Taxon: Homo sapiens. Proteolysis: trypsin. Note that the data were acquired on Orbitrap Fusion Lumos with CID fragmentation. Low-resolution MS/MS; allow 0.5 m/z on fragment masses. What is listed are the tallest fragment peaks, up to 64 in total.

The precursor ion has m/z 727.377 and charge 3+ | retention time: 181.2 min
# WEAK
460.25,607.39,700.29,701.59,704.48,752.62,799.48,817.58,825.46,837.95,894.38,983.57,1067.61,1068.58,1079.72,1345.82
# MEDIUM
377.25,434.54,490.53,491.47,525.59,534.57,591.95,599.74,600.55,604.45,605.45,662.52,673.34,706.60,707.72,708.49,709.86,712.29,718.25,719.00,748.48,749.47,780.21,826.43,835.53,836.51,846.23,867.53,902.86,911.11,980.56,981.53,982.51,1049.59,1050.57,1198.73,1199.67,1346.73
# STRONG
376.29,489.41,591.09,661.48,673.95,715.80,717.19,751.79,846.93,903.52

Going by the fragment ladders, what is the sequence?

With a charge of 3+, the precursor at m/z 727.377 amounts to 2179.109 Da as a neutral molecule.

y ladder, starting at 19.018 for water plus a proton, read from the C-terminus:
y1 376.29: +357.27 = K(+229.16)
y2 489.41: +113.12 = L/I
y3 604.45: +115.04 = D
y4 661.48: +57.03 = G
y5 748.48: +87.00 = S
y6 835.53: +87.05 = S
Delta mass, final y ion to intact peptide (MH+): 1344.59 = a stretch that the mass alone does not identify

b fragments, read from the N-terminus, starting with one proton (1.007):
b ion 704.48: +703.47 = a stretch that the mass alone does not identify
b ion 867.53: +163.05 = Y
b ion 980.56: +113.03 = L/I
b ion 1067.61: +87.05 = S
b ion 1198.73: +131.12 = M
b ion 1345.82: +147.09 = F

These steps get as far as {703.47}YLSMFSSGDLK[TMT6plex], leaving the gaps open. I and L are not distinguished.

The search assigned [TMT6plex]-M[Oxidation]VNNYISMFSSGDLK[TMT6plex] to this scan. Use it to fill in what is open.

[TMT6plex]-M[Oxidation]VNN accounts for the 703.47 gap (calc. 703.353).
The whole peptide comes to 2179.106 Da, against 2179.109 measured.

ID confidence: firm, 99%
Identified fragments: 376.29 is y1, 591.09 is b8-H2O²⁺, 661.48 is y4, 717.19 is b10²⁺, 489.41 is y2, 780.21 is b12-H2O²⁺, 673.34 is b9²⁺, 604.45 is y3, 835.53 is y6, 980.56 is b6, 748.48 is y5, 662.52 is y4 isotope, 902.86 is b14²⁺ or y14²⁺, 836.51 is y6 isotope, 534.57 is b7²⁺, 599.74 is b8²⁺, 605.45 is y3 isotope, 1049.59 is b7-H2O, 1198.73 is b8, 867.53 is b5, 704.48 is b4, 1067.61 is b7, 1345.82 is b9, 817.58 is y6-H2O